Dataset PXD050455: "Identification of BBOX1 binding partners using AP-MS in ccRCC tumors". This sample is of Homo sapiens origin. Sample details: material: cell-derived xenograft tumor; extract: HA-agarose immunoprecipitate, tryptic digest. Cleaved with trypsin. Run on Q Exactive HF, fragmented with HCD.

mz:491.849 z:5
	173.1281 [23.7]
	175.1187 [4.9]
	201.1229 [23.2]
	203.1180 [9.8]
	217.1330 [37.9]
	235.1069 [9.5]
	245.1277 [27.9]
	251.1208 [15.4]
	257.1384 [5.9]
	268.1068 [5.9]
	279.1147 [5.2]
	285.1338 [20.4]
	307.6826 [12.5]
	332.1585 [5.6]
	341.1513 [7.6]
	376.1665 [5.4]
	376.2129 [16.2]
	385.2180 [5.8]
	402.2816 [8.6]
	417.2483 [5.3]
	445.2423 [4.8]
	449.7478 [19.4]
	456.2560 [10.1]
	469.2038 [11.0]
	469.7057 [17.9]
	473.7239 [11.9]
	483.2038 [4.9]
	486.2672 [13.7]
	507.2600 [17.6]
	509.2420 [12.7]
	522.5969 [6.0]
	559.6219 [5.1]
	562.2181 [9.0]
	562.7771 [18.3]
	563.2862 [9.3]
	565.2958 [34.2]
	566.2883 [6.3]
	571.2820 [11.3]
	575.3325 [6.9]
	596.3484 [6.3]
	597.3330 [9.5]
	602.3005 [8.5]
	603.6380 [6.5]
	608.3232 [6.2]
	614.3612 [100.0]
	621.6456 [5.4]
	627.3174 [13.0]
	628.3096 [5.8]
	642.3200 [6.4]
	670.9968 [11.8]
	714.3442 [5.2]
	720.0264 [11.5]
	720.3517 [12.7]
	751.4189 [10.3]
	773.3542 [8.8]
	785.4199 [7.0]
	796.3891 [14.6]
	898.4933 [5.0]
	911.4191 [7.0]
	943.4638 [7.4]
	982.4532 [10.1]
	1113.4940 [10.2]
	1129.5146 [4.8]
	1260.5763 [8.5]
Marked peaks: 402.2816 -> y3, 614.3612 -> y5, 307.6826 -> y5²⁺, 751.4189 -> y6, 376.2129 -> y6²⁺, 898.4933 -> y7, 449.7478 -> y7²⁺, 507.2600 -> y8²⁺, 565.2958 -> y14³⁺, 603.6380 -> y15³⁺, 627.3174 -> y16³⁺, 670.9968 -> y17³⁺, 720.0264 -> y18³⁺, 201.1229 -> b2, 445.2423 -> b4, 596.3484 -> y5-H2O, 597.3330 -> y5-NH3, 562.7771 -> y9-NH3²⁺, 173.1281 -> a2, 417.2483 -> a4, 217.1330 -> PF-CO internal, 245.1277 -> PF internal, 251.1208 -> FM-CO internal, 257.1384 -> FH-CO internal, 279.1147 -> FM internal, 285.1338 -> FH internal, 332.1585 -> SPF internal, 376.1665 -> PFM internal, 385.2180 -> DIR internal, 456.2560 -> ADIR internal
Proposed sequence: LSPFMADIRDAPQDFHPDRVK [very strong]
Mods: none; Explained intensity: 63%; Backbone bonds with an ion: 11 of 20; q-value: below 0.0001; Source protein: Filamin-A (FLNA, P21333); Taxon: Homo sapiens; Measured neutral mass: 2454.209 Da; Order not shown by the fragments: L1-S2, I8-Q13, P17-D18, R19-K21